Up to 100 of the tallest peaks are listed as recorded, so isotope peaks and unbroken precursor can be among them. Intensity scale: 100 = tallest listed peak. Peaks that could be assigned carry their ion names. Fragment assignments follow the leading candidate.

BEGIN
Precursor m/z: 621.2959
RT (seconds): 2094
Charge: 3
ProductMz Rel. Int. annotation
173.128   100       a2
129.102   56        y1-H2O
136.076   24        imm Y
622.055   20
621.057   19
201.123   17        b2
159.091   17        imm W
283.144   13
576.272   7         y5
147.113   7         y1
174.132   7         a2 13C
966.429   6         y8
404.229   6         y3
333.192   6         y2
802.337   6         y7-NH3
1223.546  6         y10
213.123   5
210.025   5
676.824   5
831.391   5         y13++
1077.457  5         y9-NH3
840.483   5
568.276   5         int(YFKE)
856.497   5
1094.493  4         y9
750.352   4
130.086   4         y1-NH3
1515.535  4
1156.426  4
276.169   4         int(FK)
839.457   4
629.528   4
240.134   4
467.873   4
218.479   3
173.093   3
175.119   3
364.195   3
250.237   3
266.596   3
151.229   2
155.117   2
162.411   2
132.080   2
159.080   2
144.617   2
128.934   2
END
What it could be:
  TVYFKEQFQDGDAWK (prob. 0.99)
PTMs: none; Theoretical neutral mass: 1860.8683 Da; Explained intensity: 68%; Bond coverage: 8 of 14; Precursor neutral mass: 1860.866 Da

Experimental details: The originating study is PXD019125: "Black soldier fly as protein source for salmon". Origin (species): Salmo salar. Digested with trypsin. Instrument: Q Exactive; fragmentation: HCD.